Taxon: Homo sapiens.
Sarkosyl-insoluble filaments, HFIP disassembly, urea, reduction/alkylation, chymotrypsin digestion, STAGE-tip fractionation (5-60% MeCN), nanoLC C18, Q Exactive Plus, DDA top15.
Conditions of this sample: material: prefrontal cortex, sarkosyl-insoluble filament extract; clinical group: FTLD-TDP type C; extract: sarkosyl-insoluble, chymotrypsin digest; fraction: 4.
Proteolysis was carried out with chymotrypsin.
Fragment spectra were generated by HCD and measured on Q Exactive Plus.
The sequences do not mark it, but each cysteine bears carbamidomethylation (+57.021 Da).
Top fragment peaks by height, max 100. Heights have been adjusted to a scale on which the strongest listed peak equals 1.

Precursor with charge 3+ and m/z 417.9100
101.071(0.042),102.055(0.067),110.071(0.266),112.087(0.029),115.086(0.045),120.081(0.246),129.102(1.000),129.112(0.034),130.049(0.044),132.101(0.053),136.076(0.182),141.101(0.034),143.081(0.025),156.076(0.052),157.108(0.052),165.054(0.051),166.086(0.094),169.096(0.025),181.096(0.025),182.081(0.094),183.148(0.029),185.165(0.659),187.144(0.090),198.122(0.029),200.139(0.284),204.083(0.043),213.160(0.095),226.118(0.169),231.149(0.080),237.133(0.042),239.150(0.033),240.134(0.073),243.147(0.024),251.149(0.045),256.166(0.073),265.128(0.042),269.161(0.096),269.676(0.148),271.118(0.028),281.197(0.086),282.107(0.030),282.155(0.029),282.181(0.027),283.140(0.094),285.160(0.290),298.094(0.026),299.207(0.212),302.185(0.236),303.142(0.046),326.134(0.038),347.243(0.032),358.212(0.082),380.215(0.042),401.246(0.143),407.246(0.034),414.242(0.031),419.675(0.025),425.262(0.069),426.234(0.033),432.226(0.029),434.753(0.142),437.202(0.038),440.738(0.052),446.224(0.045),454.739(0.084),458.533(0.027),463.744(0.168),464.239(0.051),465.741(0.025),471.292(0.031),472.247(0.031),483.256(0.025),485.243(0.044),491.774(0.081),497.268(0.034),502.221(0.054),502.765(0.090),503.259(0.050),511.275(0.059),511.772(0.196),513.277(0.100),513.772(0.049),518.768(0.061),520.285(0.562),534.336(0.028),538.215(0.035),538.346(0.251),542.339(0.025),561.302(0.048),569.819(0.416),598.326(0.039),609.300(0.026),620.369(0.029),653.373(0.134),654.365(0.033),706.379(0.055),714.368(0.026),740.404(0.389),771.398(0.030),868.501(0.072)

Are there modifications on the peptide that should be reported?
No.

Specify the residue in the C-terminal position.
Leucine or isoleucine (L/I).

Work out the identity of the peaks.
132.101 y1 +L, 269.161 y2 +H, 425.262 y3 +R, 538.346 y4 +L, 269.676 y4^2, 653.373 y5 +D, 740.404 y6 +S, 868.501 y7 +K, 434.753 y7^2, 491.774 y8^2 +N, 520.285 y9^2 +G, 569.819 y10^2 +V, 380.215 y10^3, 213.160 b2 +LV, 251.149 y2-18, 483.256 y8-17^2, 511.275 y9-18^2, 511.772 y9-17^2, 561.302 y10-17^2, 185.165 a2, 472.247 int. SDLR, 110.071 immonium H, 112.087 immonium R-17, 129.112 immonium R

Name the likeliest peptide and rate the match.
LVGNKSDLRHL
How sure: 99%